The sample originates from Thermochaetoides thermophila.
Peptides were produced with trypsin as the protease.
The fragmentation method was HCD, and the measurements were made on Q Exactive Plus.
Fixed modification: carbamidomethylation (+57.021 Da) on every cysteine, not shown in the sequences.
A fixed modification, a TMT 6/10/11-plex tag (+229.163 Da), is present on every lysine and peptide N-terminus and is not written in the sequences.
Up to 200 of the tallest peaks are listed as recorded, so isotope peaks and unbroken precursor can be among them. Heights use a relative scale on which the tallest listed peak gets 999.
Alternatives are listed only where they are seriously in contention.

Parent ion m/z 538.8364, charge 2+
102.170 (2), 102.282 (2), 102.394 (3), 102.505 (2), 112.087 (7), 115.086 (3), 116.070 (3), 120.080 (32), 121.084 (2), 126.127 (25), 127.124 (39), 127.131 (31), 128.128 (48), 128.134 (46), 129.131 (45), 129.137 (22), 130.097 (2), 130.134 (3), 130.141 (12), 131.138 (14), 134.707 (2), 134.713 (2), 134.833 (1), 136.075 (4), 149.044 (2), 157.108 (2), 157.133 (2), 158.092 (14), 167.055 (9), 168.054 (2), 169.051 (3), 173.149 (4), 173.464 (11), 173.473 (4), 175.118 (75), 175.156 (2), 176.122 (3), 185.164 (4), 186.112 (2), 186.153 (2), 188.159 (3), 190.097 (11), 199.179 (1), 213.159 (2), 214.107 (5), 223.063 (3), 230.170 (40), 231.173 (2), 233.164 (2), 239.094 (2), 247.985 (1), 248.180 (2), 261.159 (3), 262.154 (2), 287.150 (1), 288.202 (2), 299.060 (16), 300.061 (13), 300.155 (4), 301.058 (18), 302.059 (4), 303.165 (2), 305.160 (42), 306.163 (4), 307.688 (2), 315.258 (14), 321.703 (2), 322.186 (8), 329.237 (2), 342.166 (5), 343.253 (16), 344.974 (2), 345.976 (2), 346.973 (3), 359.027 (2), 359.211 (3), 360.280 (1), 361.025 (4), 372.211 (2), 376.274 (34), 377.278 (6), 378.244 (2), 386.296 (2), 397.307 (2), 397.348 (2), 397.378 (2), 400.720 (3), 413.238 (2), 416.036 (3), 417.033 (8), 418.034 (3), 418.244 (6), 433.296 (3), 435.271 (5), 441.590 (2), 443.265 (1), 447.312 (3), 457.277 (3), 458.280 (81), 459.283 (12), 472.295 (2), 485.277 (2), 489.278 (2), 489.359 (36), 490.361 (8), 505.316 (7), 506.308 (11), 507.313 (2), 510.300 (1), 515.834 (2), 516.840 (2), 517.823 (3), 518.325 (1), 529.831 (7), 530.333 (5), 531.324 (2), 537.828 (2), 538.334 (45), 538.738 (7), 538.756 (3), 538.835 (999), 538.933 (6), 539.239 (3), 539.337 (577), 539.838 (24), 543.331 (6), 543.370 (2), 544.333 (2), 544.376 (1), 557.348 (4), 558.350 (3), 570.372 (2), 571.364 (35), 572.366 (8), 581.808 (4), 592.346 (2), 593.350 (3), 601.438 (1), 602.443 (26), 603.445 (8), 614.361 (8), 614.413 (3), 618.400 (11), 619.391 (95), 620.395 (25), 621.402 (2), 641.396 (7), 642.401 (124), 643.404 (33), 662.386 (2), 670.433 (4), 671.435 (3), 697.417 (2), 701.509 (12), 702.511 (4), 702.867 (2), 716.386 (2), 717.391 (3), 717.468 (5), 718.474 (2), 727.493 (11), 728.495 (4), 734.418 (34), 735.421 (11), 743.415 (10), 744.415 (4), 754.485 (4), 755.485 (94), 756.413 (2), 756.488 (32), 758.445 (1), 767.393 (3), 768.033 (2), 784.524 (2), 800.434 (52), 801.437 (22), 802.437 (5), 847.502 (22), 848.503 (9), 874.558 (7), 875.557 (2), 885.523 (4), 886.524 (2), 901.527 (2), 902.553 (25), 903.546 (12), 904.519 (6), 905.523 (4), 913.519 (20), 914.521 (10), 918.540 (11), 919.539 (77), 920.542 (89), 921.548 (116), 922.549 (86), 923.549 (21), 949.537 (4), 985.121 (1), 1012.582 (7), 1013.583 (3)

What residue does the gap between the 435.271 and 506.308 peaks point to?
The two peaks differ by 71.037; this matches alanine (A), residue mass 71.037.

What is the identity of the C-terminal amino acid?
Arginine, i.e. R.

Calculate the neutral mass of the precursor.
M = (m/z − 1.00728) × 2 = 1075.658 Da.

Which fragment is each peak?
112.087 imm(R-NH3), 120.080 imm(F), 121.084 imm(F) M+1, 126.127 tag reporter, 127.124 tag reporter, 127.131 tag reporter, 128.128 tag reporter, 128.134 tag reporter, 129.131 tag reporter, 129.137 tag reporter, 130.134 tag reporter, 130.141 tag reporter, 131.138 tag reporter, 157.108 y1-H2O, 158.092 y1-NH3, 175.118 y1, 176.122 y1 M+1, 230.170 whole tag, 231.173 whole tag M+1, 233.164 internal IF-CO, 261.159 internal IF, 300.155 internal DIA, 305.160 y2-NH3, 306.163 y2-NH3 M+1, 315.258 a1, 322.186 y2, 343.253 b1, 413.238 internal DIAI, 418.244 y3-NH3, 435.271 y3, 458.280 b2, 459.283 b2 M+1, 489.278 y4-NH3, 506.308 y4, 507.313 y4 M+1, 529.831 prec-H2O++, 530.333 prec-H2O++ M+1, 538.835 prec++, 539.337 prec++ M+1, 539.838 prec++ M+2, 543.370 a3, 544.376 a3 M+1, 571.364 b3, 572.366 b3 M+1, 619.391 y5, 620.395 y5 M+1, 621.402 y5 M+2, 642.401 b4, 643.404 b4 M+1, 717.391 y6-NH3, 727.493 a5, 728.495 a5 M+1, 734.418 y6, 735.421 y6 M+1, 755.485 b5, 756.488 b5 M+1, 874.558 a6, 875.557 a6 M+1, 902.553 b6

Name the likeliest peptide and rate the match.
LDIAIFR [99%]
Probable second peptide in the scan: EIAAEGIVLLK, 3+, precursor 538.68. Ions: 376.274 y1, 472.295 b2, 489.359 y2, 543.331 b3, 602.443 y3, 701.509 y4, 743.415 b5, 800.434 b6, 913.519 b7, 1012.582 b8